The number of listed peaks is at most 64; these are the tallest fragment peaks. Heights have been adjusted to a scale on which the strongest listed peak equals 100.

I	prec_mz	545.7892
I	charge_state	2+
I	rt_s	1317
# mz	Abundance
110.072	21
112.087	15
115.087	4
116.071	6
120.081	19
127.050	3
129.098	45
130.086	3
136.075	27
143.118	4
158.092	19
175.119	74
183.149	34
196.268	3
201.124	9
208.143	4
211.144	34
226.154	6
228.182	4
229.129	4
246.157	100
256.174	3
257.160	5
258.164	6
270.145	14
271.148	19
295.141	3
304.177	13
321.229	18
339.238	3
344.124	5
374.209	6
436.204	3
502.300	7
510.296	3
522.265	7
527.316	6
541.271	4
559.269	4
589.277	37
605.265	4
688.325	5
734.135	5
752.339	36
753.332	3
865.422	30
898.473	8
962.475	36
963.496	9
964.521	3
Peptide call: KPLYPMDAR [very high, 99%]
PTMs: none; Theoretical neutral mass: 1089.5641 Da; Precursor mass error: -0.2 ppm; Intensity explained: 67%; Bond coverage: 6 of 8; Protein: DNA-directed RNA polymerase subunit beta (PF1564, Q8U0M3); Protein positions: 82-90; Taxon: Pyrococcus furiosus; Residues the ladder does not order: P5-D7
Fragment annotation: y1 at 175.119; y2 at 246.157; y5 at 589.277; y5 2+ at 295.141; y6 at 752.339; y7 at 865.422; y8 at 962.475; b2 at 226.154; b3 at 339.238; b4 at 502.300; y1-NH3 at 158.092; y2-NH3 at 229.129; b2-H2O at 208.143; b3-H2O at 321.229; int PL-CO at 183.149; int PL at 211.144; int PMD at 344.124; int PLY at 374.209; imm. R-NH3 at 112.087; imm. Y at 136.075

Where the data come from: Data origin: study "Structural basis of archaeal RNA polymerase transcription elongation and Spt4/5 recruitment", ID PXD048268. Biological source: Pyrococcus furiosus. Recorded for this sample: material: His-tag affinity eluate from cell lysate; genotype: His-tagged rpoD (RNA polymerase subunit D); treatment: pulldown bait: His-tagged RNA polymerase; time: 12 hours growth; medium: half-strength SME with yeast extract, peptone, pyruvate; setting: 95 °C, anaerobic. The sample was digested using trypsin. Instrument: Q Exactive HF.